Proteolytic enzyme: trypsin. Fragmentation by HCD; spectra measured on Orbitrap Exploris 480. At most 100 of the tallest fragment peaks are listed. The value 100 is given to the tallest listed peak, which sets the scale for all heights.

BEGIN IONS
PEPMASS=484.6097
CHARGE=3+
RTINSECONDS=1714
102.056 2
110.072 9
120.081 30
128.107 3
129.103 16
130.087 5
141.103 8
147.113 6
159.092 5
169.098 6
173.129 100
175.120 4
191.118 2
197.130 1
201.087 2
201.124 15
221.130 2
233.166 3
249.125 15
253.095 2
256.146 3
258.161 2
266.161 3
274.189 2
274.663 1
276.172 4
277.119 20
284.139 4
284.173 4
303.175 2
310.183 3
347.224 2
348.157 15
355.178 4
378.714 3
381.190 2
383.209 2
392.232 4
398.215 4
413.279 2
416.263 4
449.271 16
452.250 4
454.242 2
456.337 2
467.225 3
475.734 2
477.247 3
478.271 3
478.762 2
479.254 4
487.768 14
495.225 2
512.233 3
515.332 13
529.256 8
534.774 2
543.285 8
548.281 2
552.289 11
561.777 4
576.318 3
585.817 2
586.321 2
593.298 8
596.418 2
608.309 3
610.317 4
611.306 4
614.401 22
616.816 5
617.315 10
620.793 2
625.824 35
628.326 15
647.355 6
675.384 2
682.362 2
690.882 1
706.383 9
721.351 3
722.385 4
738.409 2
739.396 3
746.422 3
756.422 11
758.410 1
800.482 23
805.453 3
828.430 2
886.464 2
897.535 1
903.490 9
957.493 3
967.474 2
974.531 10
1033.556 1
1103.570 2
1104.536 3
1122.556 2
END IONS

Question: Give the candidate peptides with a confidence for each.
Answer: APLHEVVLDMSIK 90%

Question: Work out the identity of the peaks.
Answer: immonium E 102.056, immonium H 110.072, y1-H2O 129.103, y1-NH3 130.087, a2 141.103, y1 147.113, b2 169.098, y3 347.224, y4 478.271, b9-H2O++ 478.762, b9++ 487.768, b5 548.281, y10++ 585.817, y10++ isotope 586.321, y5 593.298, b6 647.355, y12-NH3++ 682.362, y12++ 690.882, y6 706.383, b7 746.422, y7 805.453, b9 974.531, y9 1033.556
Likely also present: SLFEAFKVMNHK, 3+, precursor 484.26. Ions: b2 201.124, y2 284.173, y3 398.215, y4 529.256, y5 628.326, y6 756.422, y7 903.490, y9 1103.570